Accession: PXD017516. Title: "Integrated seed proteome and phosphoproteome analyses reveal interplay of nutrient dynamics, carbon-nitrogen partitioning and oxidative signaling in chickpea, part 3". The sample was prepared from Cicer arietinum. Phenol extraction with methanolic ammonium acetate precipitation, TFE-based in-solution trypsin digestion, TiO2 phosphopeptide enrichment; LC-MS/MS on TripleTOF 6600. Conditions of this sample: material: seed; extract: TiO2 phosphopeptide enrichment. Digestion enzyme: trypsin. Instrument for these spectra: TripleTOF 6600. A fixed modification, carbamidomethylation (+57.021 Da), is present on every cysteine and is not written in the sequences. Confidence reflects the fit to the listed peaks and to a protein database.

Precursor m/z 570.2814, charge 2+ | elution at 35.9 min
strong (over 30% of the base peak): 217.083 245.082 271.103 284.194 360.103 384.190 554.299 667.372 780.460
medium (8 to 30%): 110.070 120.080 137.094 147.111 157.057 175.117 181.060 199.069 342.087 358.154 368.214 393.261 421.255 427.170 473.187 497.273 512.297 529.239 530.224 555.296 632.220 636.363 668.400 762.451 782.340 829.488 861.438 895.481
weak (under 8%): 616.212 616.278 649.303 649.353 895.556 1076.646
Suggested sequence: DEDILGILHD, 99%
Molecular formula: C49H78N12O19 | Monoisotopic mass: 1138.5506 Da | Share of listed intensity explained: 62% | Cleavages seen: 7 of 9 | Source protein: Protein groES (LOC101492783, A0A1S2YIG4) | Protein positions: 88-97 | Taxon: Cicer arietinum | Measured neutral mass: 1138.548 Da
Fragment annotation: imm(H) (110.070) | a2 (217.083) | y2 (271.103) | int. ILG (284.194) | b3-18 (342.087) | b3 (360.103) | y3 (384.190) | int. GILH (421.255) | b4 (473.187) | y4 (497.273) | y5 (554.299) | y6 (667.372) | y7-18 (762.451) | y7 (780.460) | y8 (895.481)